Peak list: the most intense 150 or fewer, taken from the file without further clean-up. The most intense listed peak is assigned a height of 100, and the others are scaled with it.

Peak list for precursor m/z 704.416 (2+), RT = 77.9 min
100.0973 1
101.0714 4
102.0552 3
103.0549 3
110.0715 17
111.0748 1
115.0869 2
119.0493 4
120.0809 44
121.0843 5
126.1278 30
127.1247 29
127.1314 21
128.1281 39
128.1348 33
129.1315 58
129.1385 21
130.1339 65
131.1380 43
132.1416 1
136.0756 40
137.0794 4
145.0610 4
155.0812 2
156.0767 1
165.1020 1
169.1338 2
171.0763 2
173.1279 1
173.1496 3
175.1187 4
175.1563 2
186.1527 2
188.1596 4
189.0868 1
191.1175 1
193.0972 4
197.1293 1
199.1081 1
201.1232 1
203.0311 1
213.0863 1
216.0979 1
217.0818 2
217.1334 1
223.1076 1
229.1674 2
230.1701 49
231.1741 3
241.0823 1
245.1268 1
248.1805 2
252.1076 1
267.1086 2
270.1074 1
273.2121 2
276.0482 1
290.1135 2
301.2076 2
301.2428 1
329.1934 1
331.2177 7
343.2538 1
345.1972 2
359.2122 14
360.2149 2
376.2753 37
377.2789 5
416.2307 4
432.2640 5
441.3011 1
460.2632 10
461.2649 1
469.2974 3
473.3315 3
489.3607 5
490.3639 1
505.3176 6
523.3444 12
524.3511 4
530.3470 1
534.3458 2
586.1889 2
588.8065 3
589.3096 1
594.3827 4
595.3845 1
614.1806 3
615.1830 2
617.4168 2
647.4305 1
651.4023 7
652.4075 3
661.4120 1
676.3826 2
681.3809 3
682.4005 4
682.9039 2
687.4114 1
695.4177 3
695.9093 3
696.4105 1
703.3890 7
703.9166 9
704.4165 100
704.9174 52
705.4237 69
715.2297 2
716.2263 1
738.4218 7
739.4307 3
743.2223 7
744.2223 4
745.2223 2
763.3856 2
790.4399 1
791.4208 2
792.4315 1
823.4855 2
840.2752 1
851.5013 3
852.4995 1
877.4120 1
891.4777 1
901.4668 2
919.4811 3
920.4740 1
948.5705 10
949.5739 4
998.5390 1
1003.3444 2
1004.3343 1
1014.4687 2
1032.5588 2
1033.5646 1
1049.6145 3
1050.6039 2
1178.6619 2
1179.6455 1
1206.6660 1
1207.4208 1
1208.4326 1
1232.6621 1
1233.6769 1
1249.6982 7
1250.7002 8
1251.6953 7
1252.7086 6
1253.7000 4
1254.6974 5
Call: (+229.16)-ETPFSQIK(+229.16)
Confidence in the match: 85%
Modifications: a TMT 6/10/11-plex tag on the N-terminus and a TMT 6/10/11-plex tag on K8
Matched intensity: 71%
Protein: Plasma kallikrein (KLKB1, A0A8C0NP43)
Residues: 909-916
Species: Canis lupus
Ions assigned: 101.07 -> Imm-Q, 102.06 -> Imm-E, 120.08 -> Imm-F, 121.08 -> Imm-F M+1, 126.13 -> reporter, 127.12 -> reporter, 127.13 -> reporter, 128.13 -> reporter, 128.13 -> reporter, 129.13 -> reporter, 129.14 -> reporter, 130.13 -> reporter, 131.14 -> reporter, 132.14 -> reporter M+1, 230.17 -> cleaved tag, 231.17 -> cleaved tag M+1, 331.22 -> a1, 359.21 -> b1, 360.21 -> b1 M+1, 376.28 -> y1, 377.28 -> y1 M+1, 432.26 -> a2, 460.26 -> b2, 461.26 -> b2 M+1, 489.36 -> y2, 490.36 -> y2 M+1, 617.42 -> y3, 695.42 -> p-H2O²⁺, 695.91 -> p-NH3²⁺, 696.41 -> p-NH3²⁺ M+1, 704.42 -> p²⁺, 704.92 -> p²⁺ M+1, 705.42 -> p²⁺ M+2, 791.42 -> b5, 792.43 -> b5 M+1, 891.48 -> a6, 901.47 -> b6-H2O, 919.48 -> b6, 948.57 -> y6, 949.57 -> y6 M+1, 1032.56 -> b7, 1033.56 -> b7 M+1, 1049.61 -> y7

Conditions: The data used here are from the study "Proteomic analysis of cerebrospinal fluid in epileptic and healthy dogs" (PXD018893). The material is from Canis lupus familiaris. CSF proteins (35 µg) reduced, alkylated, acetone-precipitated, trypsin-digested, TMT sixplex labelled with pooled internal standard; nanoLC on 50 cm PepMap C18, 120 min gradient, Q Exactive Plus positive mode DDA Top8 with HCD. Sample conditions: material: cerebrospinal fluid. Peptides were produced with trypsin as the protease. Run on Q Exactive Plus.